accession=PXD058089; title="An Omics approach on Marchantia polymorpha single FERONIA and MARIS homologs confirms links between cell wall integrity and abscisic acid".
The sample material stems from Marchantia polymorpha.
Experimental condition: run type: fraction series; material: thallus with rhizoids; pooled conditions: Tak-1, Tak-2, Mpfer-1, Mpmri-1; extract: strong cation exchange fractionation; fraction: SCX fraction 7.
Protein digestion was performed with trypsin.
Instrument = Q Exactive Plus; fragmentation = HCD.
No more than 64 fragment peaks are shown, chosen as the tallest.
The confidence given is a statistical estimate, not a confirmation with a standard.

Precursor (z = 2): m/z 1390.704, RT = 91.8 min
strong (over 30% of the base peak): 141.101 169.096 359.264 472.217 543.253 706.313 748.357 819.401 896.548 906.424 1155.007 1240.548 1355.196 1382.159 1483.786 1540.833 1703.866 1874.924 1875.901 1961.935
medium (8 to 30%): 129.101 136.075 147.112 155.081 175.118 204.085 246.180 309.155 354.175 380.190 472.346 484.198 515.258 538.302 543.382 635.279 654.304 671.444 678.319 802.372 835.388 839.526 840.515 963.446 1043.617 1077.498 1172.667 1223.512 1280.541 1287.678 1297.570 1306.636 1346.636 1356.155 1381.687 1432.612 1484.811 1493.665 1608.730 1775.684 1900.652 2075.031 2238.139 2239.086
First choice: APPNYYLSGNYGPVDEFGPAQAILVK
Conf.: confident
Modified residues: none | Chemical formula: C130H190N30O38 | Calculated mass: 2779.3857 Da | Explained intensity: 82% | Order not fixed by the main ion series: P3-N4, P13-V14, P19-A20
Assignments: 1540.833: y_15; 819.401: b_7; 706.313: b_6; 359.264: y_3; 141.101: a_2; 169.096: b_2; 896.548: y_9; 1355.196: y_25++; 543.253: b_5; 1240.548: b_11; 1874.924: y_18; 1483.786: y_14; 1703.866: y_16; 748.357: int. PPNYYL; 906.424: b_8; 472.217: int. PPNY; 1382.159: parent-NH3++; 635.279: int. PPNYY; 2075.031: y_20; 543.382: y_5; 309.155: int. PPN; 839.526: y_8; 802.372: b_7-NH3; 1172.667: y_11; 1223.512: b_11-NH3; 246.180: y_2; 147.112: y_1; 1077.498: b_10; 678.319: a_6; 129.101: y_1-H2O; 515.258: a_5; 671.444: y_6; 963.446: b_9; 1306.636: y_24++; 380.190: b_4; 1287.678: y_12; 472.346: y_4; 2238.139: y_21; 1608.730: b_15; 1381.687: parent-H2O++; 1346.636: y_25-NH3++; 1043.617: y_10; 354.175: int. GPAQ; 136.075: imm Y; 1280.541: b_12-NH3; 155.081: int. GP; 1297.570: b_12